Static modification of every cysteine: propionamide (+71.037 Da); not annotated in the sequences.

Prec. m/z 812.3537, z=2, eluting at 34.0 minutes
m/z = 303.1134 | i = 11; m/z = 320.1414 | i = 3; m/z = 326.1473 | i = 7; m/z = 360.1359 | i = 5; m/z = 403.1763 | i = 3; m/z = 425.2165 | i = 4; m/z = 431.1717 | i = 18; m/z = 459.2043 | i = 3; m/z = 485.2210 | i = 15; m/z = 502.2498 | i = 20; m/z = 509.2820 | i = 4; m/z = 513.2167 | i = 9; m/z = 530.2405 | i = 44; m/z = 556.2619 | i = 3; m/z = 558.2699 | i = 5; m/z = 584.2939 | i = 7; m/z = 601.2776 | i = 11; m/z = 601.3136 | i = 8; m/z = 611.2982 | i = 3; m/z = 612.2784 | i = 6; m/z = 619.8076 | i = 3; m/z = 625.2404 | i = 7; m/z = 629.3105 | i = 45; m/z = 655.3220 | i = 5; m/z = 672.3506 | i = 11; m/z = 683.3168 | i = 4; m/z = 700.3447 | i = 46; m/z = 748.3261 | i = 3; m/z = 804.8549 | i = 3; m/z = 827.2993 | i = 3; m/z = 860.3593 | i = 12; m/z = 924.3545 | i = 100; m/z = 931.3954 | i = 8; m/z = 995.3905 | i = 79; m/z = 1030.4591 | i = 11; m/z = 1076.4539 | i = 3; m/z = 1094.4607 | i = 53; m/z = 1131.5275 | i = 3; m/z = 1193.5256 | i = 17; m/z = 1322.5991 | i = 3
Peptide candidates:
  AGCQVVAPSDMM(ox)DGR (55%)
  AGCQVVAPSDM(ox)MDGR (45%)
Protein: Delta-aminolevulinic acid dehydratase (ALAD, P13716) | Position in protein: 160-174 | Protein's organism: Homo sapiens
Annotation for the leading candidate:
b3	303.1134
internal-GCQ	360.1359
a4	403.1763
b4	431.1717
internal-GCQV	459.2043
b5-NH3	513.2167
b5	530.2405
a6	601.3136
b6-H2O	611.2982
b6-NH3	612.2784
y5	625.2404
b6	629.3105
a7	672.3506
b7-NH3	683.3168
b7	700.3447
y13^2	748.3261
y7	827.2993
y8-CH4SO	860.3593
y8	924.3545
y9-CH4SO	931.3954
y9	995.3905
y10-CH4SO	1030.4591
y10-H2O	1076.4539
y10	1094.4607
y11	1193.5256

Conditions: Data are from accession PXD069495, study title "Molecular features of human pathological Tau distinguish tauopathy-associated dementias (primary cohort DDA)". The sample was taken from Homo sapiens. Experimental condition: material: cerebral cortex; clinical group: Alzheimer disease; extract: sarkosyl-insoluble fraction. Proteins were subjected to digestion with trypsin. Instrument = timsTOF Pro.